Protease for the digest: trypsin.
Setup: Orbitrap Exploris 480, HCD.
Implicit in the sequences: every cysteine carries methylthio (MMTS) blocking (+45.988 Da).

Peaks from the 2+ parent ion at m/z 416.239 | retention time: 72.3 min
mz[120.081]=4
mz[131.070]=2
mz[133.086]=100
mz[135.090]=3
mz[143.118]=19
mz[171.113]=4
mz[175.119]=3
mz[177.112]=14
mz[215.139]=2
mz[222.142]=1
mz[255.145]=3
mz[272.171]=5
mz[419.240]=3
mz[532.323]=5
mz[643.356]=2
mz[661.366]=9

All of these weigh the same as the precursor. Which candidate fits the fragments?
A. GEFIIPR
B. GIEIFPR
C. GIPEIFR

Option B.

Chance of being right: 0.99
Marked peaks: 143.118 (a2) | 661.366 (y5) | 272.171 (y2) | 532.323 (y4) | 171.113 (b2) | 120.081 (imm. F) | 419.240 (y3) | 255.145 (y2-17) | 175.119 (y1) | 643.356 (y5-18)